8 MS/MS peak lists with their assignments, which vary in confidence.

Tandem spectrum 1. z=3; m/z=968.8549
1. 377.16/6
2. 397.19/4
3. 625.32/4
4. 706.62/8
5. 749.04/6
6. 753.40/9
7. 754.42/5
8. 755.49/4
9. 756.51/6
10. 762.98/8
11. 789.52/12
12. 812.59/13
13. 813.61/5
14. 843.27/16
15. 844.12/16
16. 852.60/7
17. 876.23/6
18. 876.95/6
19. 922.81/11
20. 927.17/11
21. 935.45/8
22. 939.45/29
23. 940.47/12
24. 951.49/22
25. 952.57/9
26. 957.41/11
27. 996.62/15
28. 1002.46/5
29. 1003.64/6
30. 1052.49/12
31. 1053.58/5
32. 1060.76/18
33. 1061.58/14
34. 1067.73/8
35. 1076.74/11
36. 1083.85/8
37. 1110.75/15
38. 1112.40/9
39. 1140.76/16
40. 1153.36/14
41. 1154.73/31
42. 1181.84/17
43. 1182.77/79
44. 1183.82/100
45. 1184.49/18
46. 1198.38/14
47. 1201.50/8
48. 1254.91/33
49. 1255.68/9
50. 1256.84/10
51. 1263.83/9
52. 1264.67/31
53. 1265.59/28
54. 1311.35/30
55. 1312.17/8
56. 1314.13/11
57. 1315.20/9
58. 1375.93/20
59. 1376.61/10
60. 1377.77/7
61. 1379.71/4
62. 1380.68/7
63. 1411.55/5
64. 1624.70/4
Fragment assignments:
397.19: y3+
625.32: y5+
753.40: y6+
377.16: y6++
939.45: y7+
1052.49: y8+
1153.36: y9+
1380.68: y11+
852.60: y14++
1201.50: b11+
1411.55: b13+
706.62: b13++
762.98: b14++
812.59: b15++
876.23: b16++
927.17: b17++
1076.74: b19++
1140.76: b20++
1198.38: b21++
1254.91: b22++
1311.35: b23++
1375.93: b24++
1264.67: y10-NH3+
1067.73: b19-H2O++
754.42: y6+ iso1
940.47: y7+ iso1
1053.58: y8+ iso1
1265.59: y10-NH3+ iso1
Putative IDs:
* LAIIHC(+57.02)AGYSDPILVQTLWQDIIEK(+8.01) - high
Precursor mass error: +2.8 ppm
Source protein: Nuclear pore complex protein Nup155 (NUP155, O75694)
Order not fixed by the main ion series: L1-D11, P12-I13

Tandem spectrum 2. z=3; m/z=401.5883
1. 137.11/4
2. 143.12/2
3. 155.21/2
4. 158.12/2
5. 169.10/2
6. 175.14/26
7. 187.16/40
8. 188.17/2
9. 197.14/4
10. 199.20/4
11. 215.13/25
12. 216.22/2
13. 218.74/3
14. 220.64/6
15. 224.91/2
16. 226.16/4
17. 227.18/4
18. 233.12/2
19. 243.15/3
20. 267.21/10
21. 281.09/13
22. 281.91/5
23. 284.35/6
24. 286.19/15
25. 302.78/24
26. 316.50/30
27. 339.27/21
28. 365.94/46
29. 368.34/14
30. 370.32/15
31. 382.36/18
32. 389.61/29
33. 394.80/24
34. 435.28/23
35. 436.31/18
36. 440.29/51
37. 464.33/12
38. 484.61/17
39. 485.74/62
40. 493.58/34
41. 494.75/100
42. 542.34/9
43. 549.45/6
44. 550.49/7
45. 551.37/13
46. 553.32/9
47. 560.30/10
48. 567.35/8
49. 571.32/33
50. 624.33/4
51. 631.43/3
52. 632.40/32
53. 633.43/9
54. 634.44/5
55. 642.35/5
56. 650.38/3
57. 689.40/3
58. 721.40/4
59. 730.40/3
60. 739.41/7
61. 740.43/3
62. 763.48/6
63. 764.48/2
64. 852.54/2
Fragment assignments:
155.21: y1+
226.16: y2+
339.27: y3+
440.29: y4+
220.64: y4++
571.32: y5+
286.19: y5++
642.35: y6+
739.41: y7+
370.32: y7++
852.54: y8+
494.75: y9++
551.37: y10++
215.13: b2+
464.33: b4+
281.09: b5++
632.40: b6+
763.48: b7+
382.36: b7++
137.11: y1-H2O+
553.32: y5-H2O+
624.33: y6-H2O+
721.40: y7-H2O+
542.34: y10-H2O++
197.14: b2-H2O+
187.16: a2+
633.43: b6+ iso1
740.43: y7+ iso1
764.48: b7+ iso1
Putative IDs:
* TLK(+8.01)IPAMTIAK(+8.01) - high
Precursor mass error: -0.7 ppm
Source protein: 60 kDa heat shock protein, mitochondrial (HSPD1, P10809)
Order not fixed by the main ion series: none

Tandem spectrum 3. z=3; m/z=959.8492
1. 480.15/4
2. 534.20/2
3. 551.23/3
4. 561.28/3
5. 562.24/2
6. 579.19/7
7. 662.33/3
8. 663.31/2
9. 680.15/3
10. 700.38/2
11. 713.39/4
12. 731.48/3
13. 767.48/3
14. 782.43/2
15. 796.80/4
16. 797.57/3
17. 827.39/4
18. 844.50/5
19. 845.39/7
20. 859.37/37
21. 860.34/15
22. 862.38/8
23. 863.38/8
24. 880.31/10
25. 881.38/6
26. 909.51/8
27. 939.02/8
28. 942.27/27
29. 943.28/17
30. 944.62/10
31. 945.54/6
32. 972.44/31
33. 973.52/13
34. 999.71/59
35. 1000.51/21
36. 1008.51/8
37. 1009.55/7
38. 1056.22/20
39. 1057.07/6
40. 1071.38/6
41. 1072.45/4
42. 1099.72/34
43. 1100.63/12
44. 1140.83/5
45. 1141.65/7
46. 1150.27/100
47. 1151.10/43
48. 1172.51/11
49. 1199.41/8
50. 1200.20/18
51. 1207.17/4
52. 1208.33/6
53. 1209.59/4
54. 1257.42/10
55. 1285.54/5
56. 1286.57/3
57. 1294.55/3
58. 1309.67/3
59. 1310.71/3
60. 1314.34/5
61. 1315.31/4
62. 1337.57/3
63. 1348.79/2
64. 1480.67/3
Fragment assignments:
859.37: y7+
972.44: y8+
1071.38: y9+
1172.51: y10+
1285.54: y11+
999.71: y17++
1056.22: y18++
1099.72: y19++
1150.27: y20++
1257.42: y22++
1314.34: y23++
480.15: b4+
579.19: b5+
680.15: b6+
880.31: b8+
796.80: b14++
862.38: b8-H2O+
944.62: b17-H2O++
942.27: y16-H2O++ or y16-NH3++
860.34: y7+ iso1
881.38: b8+ iso1
973.52: y8+ iso1
1072.45: y9+ iso1
1286.57: y11+ iso1
Putative IDs:
* YSNDVTSLPFLLEILTVLPEEVHSR(+6.02) - high
Precursor mass error: -0.3 ppm
Source protein: Transportin-3 (TNPO3, Q9Y5L0)
Order not fixed by the main ion series: Y1-S2, P9-I14, P19-R25

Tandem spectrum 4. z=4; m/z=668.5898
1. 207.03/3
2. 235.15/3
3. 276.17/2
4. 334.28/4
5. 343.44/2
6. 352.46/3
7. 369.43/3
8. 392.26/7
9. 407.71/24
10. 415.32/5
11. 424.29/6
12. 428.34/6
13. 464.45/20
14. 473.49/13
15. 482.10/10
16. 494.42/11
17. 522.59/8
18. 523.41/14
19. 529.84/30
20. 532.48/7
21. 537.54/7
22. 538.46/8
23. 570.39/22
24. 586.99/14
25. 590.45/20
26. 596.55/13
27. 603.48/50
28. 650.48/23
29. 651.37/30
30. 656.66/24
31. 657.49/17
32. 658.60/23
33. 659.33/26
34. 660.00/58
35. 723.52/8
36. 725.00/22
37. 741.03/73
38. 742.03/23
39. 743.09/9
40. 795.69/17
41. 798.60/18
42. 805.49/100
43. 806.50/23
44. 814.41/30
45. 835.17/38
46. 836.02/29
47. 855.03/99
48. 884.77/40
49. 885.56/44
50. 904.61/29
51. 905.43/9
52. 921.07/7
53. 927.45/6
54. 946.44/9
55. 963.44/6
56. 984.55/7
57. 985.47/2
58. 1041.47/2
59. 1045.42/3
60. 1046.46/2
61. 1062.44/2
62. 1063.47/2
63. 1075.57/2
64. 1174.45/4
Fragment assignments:
392.26: y3+
814.41: y7+
407.71: y7++
927.45: y8+
464.45: y8++
529.84: y9++
741.03: y12++
494.42: y12+++
805.49: y13++
537.54: y13+++
855.03: y14++
570.39: y14+++
904.61: y15++
984.55: y16++
656.66: y16+++
963.44: b8+
482.10: b8++
1062.44: b9+
596.55: b10++
946.44: b8-NH3+
725.00: b12-H2O++
798.60: b13-H2O++
1063.47: b9+ iso1
Putative IDs:
* QLK(+4.03)DNTC(+57.02)VVEFQFMLPTSHPNR(+6.02) - fairly high
Precursor mass error: +0.3 ppm
Source protein: Acetyl-CoA carboxylase 1 (ACACA, Q13085)
Order not fixed by the main ion series: Q1-T6, F11-F13, P16-H19, P20-R22

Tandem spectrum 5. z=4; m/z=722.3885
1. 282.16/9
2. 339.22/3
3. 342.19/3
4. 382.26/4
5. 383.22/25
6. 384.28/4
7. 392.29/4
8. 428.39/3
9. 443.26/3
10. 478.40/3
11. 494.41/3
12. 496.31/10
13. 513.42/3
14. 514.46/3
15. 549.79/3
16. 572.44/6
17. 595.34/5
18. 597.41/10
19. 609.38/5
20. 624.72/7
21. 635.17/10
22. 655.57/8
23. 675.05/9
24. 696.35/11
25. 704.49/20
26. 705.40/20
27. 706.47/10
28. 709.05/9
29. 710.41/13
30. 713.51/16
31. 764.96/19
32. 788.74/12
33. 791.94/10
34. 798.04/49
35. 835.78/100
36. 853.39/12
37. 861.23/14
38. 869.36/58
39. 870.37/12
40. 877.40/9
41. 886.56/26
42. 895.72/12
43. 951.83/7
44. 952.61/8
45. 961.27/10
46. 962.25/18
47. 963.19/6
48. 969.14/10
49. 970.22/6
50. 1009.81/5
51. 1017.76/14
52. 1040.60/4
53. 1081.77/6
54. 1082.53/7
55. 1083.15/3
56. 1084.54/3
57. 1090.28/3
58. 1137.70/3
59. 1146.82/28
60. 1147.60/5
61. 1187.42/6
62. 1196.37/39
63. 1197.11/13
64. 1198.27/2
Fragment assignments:
282.16: y2+
383.22: y3+
496.31: y4+
595.34: y5+
853.39: y7+
342.19: b3+
443.26: b4+
961.27: b18++
1017.76: b19++
1146.82: b21++
1196.37: b22++
478.40: y4-H2O+
895.72: b17-H2O++
861.23: b16++ or y16-H2O++
384.28: y3+ iso1
Putative IDs:
* VLETPQEIHTVSSEAVSLLEEVITPR(+10.01) - fairly high
Precursor mass error: -0.4 ppm
Source protein: RNA cytidine acetyltransferase (NAT10, Q9H0A0)
Order not fixed by the main ion series: V1-E3, P5-L18, P25-R26

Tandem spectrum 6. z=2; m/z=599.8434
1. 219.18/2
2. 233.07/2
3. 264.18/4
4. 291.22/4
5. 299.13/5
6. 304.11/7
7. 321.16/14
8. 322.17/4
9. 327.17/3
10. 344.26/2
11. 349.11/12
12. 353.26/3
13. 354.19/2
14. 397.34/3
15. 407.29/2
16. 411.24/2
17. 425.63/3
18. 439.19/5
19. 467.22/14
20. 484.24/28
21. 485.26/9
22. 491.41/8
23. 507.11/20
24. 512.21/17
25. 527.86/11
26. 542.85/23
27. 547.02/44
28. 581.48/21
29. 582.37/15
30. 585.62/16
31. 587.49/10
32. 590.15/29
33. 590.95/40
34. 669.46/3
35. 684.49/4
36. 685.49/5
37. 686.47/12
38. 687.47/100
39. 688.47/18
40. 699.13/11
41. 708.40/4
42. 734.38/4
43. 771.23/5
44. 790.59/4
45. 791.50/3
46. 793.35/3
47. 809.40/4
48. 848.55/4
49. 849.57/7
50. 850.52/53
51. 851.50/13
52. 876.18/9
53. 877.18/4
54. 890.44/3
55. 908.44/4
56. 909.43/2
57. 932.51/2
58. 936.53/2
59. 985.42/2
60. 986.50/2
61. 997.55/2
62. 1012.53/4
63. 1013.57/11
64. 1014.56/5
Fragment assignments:
291.22: y2+
491.41: y4+
687.47: y6+
344.26: y6++
850.52: y7+
1013.57: y8+
542.85: y9++
349.11: b4+
512.21: b5+
708.40: b7+
809.40: b8+
908.44: b9+
669.46: y6-H2O+
890.44: b9-H2O+
321.16: a4+
484.24: a5+
590.95: p-H2O++
688.47: y6+ iso1
851.50: y7+ iso1
909.43: b9+ iso1
1014.56: y8+ iso1
Putative IDs:
* GGAYYPVTVK(+8.01)K(+8.01) - high
Precursor mass error: -0.5 ppm
Source protein: Methylcrotonoyl-CoA carboxylase beta chain, mitochondrial (MCCC2, Q9HCC0)
Order not fixed by the main ion series: P6-V7

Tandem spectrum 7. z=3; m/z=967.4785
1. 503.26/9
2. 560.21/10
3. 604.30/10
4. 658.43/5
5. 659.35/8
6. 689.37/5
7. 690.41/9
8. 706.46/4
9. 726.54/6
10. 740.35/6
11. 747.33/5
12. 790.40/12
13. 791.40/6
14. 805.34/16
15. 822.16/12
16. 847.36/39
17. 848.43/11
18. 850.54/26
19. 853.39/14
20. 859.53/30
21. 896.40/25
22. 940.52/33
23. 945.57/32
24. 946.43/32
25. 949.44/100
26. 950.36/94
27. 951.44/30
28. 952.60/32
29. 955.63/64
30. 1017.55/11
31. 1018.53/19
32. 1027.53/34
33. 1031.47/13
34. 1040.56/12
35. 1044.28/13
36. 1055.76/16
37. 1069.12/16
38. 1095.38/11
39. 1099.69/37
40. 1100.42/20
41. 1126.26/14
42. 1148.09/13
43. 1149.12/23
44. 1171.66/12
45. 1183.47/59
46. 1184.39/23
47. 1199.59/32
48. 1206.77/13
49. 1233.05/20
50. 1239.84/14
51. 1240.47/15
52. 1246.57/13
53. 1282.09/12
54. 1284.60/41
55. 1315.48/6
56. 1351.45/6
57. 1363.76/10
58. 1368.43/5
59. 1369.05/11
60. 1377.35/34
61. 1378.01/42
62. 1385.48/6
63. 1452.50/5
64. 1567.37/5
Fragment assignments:
503.26: y4+
604.30: y5+
790.40: y6+
847.36: y7+
1031.47: y9+
859.53: y17++
747.33: b6+
1183.47: b10+
1351.45: b12+
1452.50: b13+
1027.53: b20++
1149.12: b22++
1199.59: b23++
1284.60: b25++
1378.01: b26++
1171.66: y11-H2O+
658.43: y13-H2O++
850.54: y17-H2O++
1282.09: y25-H2O++
1018.53: b20-H2O++
791.40: y6+ iso1
848.43: y7+ iso1
Putative IDs:
* (+57.02)-YVLTGRYDSAPATDGSGTALGWTVAWK - very low
* YVLTGRYD(+57.02)SAPATDGSGTALGWTVAWK - very low

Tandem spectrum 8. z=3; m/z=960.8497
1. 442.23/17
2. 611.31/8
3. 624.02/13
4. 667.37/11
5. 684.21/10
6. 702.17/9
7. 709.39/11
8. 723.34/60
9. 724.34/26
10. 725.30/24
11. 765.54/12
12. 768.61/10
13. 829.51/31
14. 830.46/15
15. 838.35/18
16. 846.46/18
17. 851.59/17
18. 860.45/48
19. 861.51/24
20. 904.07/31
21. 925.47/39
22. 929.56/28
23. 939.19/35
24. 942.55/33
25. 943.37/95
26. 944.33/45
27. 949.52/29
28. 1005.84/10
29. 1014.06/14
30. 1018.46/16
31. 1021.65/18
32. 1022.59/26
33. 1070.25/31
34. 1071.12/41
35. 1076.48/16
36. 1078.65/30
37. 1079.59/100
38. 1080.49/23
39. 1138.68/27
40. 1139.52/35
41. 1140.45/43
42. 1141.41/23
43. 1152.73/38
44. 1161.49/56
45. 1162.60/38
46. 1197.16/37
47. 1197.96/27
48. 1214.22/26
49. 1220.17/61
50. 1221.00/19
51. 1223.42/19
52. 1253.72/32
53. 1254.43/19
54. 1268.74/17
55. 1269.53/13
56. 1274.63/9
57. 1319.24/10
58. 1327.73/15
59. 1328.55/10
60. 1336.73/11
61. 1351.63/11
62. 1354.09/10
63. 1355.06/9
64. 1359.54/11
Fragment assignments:
442.23: y4+
723.34: y7+
1351.63: y12+
1018.46: y18++
1336.73: y24++
709.39: b7+
846.46: b8+
624.02: b11++
1359.54: b12+
765.54: b14++
829.51: b15++
1079.59: b19++
1220.17: b22++
1268.74: b23++
1354.09: b25++
1014.06: b18-H2O++
724.34: y7+ iso1
Putative IDs:
* AHN(+0.98)GSLQHLTWLGLQWNSLPALPGIR - medium
* AHNGSLQ(+0.98)HLTWLGLQWNSLPALPGIR - very low

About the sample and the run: The material is from Homo sapiens. Proteins were subjected to digestion with trypsin. MS/MS acquired on LTQ Orbitrap Velos. Fragment tolerance: 0.5 m/z.